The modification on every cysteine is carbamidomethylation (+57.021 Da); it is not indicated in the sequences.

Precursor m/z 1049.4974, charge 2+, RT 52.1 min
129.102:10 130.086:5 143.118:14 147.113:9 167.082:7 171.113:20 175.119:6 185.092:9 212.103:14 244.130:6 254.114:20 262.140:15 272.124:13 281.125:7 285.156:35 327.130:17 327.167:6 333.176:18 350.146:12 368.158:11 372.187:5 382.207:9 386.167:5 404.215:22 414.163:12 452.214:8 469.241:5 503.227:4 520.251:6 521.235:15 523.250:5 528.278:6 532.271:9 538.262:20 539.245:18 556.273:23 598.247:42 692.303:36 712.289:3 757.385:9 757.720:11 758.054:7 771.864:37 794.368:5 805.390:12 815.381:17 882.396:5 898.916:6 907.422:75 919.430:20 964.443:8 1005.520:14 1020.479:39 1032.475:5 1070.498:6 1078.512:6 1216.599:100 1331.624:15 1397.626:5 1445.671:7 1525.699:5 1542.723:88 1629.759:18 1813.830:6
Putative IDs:
  GLNPSSPNDPVTNICQAADK [near certain, 99%]
PTMs: only the fixed ones
Formula: C86H140N26O33S
Calculated monoisotopic mass: 2096.9797 Da
Species: Homo sapiens
Order not shown by the fragments: G1-L2, P10-V11
Fragment ions: 129.10 = y1-H2O, 130.09 = y1-NH3, 143.12 = a2, 147.11 = y1, 167.08 = internal-PS-H2O, 171.11 = b2, 185.09 = internal-PS, 212.10 = internal-NP, 244.13 = y2-H2O, 254.11 = internal-PSS-H2O, 262.14 = y2, 272.12 = internal-PSS, 285.16 = b3, 327.13 = internal-PND, 333.18 = y3, 382.21 = b4, 386.17 = internal-NPSS, 404.22 = y4, 414.16 = internal-SPND, 452.21 = b5-NH3, 469.24 = b5, 523.25 = internal-PNDPV, 528.28 = a6, 532.27 = y5, 538.26 = b6-H2O, 539.25 = b6-NH3, 556.27 = b6, 598.25 = internal-PSSPND, 692.30 = y6, 771.86 = y14 2+, 805.39 = y7, 815.38 = y15 2+, 882.40 = b9, 898.92 = y17-NH3 2+, 907.42 = y17 2+, 919.43 = y8, 964.44 = y18 2+, 1020.48 = y9, 1078.51 = b11, 1216.60 = y11, 1331.62 = y12, 1445.67 = y13, 1525.70 = y14-NH3, 1542.72 = y14, 1629.76 = y15, 1813.83 = y17

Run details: The biological source of the sample is Homo sapiens. Recorded for this sample: material: bladder tissue; method: LC-MS/MS, Q Exactive HF. Fragmentation type: HCD.